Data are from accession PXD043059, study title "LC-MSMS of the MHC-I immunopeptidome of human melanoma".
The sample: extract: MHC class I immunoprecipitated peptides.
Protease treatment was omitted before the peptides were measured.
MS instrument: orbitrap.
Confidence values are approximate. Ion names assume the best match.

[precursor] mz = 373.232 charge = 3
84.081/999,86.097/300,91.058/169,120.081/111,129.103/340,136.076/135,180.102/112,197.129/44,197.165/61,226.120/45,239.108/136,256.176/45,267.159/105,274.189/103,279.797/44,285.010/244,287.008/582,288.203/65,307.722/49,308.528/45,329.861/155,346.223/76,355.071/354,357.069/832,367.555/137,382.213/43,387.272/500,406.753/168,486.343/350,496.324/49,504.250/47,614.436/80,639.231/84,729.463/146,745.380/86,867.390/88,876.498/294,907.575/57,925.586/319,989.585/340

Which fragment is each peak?
288.203 y2, 387.272 y3, 486.343 y4, 614.436 y5, 307.722 y5(2+), 729.463 y6, 876.498 y7, 989.585 y8, 504.250 b4, 925.586 y8-CH4SO, 367.555 precursor-NH3(3+), 84.081 imm K-NH3, 86.097 imm L/I

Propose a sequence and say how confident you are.
  KLM(+15.99)DKVVRL: 0.99

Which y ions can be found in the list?
y2, y3, y4, y5, y6, y7 and y8.

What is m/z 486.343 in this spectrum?
The annotation at m/z 486.343 is y4, which stands for the last 4 residues (VVRL), charge 1+.

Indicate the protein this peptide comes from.
E3 ubiquitin-protein ligase CBL (CBL, P22681), residues 61 to 69; the same sequence is also encoded elsewhere (other genes: 1).